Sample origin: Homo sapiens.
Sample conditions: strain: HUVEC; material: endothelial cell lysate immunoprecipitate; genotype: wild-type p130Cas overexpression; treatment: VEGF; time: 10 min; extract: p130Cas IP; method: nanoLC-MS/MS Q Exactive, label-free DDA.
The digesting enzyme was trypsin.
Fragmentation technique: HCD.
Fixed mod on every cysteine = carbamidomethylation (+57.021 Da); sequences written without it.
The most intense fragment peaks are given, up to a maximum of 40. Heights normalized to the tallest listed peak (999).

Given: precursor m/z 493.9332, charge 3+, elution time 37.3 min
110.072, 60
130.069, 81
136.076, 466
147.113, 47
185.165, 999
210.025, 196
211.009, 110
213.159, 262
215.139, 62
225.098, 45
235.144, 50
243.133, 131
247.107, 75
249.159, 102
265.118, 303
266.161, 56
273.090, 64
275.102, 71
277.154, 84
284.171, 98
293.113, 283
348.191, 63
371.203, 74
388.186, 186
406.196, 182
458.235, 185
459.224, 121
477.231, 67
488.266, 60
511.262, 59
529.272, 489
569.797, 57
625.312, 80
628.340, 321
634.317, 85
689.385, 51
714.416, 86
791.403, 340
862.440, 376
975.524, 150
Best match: VIQ[Deamidated]YLAYVASSHK [confident]
PTMs: deamidation on Q3 | Precursor mass error: +0.6 ppm | Cleavages seen: 11 of 12 | Source protein: Myosin-9 (MYH9, P35579) | Location: 187-199 | Species: Homo sapiens | Residues whose order the peaks leave open: V1-I2
Peak identities:
ion	m/z
H immonium	110.072
Y immonium	136.076
y1	147.113
a2	185.165
b2	213.159
internal IQ[Deamidated]-CO	215.139
internal SH	225.098
internal IQ[Deamidated]	243.133
internal YL-CO	249.159
internal Q[Deamidated]Y-CO	265.118
y2-H2O	266.161
internal YL	277.154
y2	284.171
internal Q[Deamidated]Y	293.113
internal YLA	348.191
y3	371.203
internal IQ[Deamidated]Y	406.196
y4	458.235
internal Q[Deamidated]YLA	477.231
y9^2	488.266
y5-H2O	511.262
y5	529.272
y10^2	569.797
y11-H2O^2	625.312
y6	628.340
y11^2	634.317
b6	689.385
y7	791.403
y8	862.440
y9	975.524